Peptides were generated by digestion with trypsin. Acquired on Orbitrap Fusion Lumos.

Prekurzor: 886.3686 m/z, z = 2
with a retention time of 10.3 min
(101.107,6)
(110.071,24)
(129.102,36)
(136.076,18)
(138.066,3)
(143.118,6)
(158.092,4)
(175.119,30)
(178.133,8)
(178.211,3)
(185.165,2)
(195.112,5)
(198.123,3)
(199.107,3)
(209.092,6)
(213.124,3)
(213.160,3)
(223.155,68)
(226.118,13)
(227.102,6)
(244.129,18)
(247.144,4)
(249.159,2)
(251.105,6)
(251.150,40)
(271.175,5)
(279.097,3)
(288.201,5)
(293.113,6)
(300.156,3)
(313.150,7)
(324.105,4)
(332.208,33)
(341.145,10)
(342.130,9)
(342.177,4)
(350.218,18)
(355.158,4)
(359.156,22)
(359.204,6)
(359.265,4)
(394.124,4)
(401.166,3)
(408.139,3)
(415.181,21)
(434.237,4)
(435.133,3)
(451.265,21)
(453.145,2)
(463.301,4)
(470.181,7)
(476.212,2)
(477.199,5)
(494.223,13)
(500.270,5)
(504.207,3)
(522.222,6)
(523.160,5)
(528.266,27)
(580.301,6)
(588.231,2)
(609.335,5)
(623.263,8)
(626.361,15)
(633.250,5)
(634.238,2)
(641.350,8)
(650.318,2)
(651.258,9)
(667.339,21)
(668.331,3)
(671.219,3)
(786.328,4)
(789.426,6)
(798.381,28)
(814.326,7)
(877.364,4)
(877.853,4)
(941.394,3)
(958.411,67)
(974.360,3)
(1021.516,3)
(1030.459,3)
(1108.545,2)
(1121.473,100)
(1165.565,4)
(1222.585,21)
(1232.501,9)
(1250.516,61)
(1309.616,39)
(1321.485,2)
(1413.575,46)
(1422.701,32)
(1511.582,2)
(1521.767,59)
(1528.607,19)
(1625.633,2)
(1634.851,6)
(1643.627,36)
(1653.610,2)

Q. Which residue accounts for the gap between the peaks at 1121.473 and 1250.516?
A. Observed 129.043, residue mass 129.043, matched to glutamate (E).

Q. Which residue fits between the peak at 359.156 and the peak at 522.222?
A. A residue mass of 163.063, that of tyrosine (Y), matches the observed gap of 163.066.

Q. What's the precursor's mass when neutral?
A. First m/z − 1.00728, then × 2: 1770.723 Da.

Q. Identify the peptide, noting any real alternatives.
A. KDDYEYC(cam)MSEYLR - high

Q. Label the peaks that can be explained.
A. 101.107 -> a1, 136.076 -> imm(Y), 158.092 -> y1-17, 175.119 -> y1, 226.118 -> b2-18, 227.102 -> b2-17, 244.129 -> b2, 271.175 -> y2-17, 279.097 -> internal DY, 288.201 -> y2, 293.113 -> internal YE, 341.145 -> b3-18, 342.130 -> b3-17, 359.156 -> b3, 394.124 -> internal DDY, 408.139 -> internal DYE, 434.237 -> y3-17, 435.133 -> internal EYC(cam)-18, 451.265 -> y3, 453.145 -> internal EYC(cam), 494.223 -> a4, 504.207 -> b4-18, 522.222 -> b4, 623.263 -> a5, 633.250 -> b5-18, 634.238 -> b5-17, 650.318 -> y5-17, 651.258 -> b5, 667.339 -> y5, 786.328 -> a6, 798.381 -> y6, 814.326 -> b6, 877.364 -> p-18(2+), 877.853 -> p-17(2+), 958.411 -> y7, 974.360 -> b7, 1121.473 -> y8, 1232.501 -> y9-18, 1250.516 -> y9, 1413.575 -> y10, 1511.582 -> y11-17, 1528.607 -> y11, 1625.633 -> y12-18, 1643.627 -> y12

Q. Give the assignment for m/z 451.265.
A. m/z: 451.265 | Ion: y3 | Description: the last 3 residues (YLR), charge 1+

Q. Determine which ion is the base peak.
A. m/z 1121.473, ion y8, the last 8 residues (YCMSEYLR), charge 1+.